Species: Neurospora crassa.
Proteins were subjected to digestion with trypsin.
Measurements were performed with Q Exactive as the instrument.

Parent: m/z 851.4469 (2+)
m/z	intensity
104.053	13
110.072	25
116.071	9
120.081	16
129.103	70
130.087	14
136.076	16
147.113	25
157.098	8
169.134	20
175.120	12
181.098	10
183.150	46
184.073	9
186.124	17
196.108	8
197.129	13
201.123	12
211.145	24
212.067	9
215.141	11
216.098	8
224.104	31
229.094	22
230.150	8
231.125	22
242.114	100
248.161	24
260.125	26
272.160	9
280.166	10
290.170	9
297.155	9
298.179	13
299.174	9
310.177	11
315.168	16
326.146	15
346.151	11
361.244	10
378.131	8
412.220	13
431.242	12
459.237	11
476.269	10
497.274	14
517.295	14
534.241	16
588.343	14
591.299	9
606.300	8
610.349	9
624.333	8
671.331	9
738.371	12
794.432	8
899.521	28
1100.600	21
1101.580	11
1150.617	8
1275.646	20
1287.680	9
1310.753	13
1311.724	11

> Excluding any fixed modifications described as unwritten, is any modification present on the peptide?
No modification to report.

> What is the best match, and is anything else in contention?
{"DNGKHSLVIFDDLTK": "99%"}

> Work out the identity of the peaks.
y1 (147.113), y2 (248.161), y3 (361.244), y4 (476.269), y5 (591.299), y6 (738.371), y10 (1150.617), y11 (1287.680), b12^2 (671.331), y1-H2O (129.103), y1-NH3 (130.087), y2-H2O (230.150), y4-NH3 (459.237), b2-H2O (212.067), b5-H2O (534.241), internal FDD (378.131), imm H (110.072), imm F (120.081)

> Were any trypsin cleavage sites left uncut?
1 (after K4).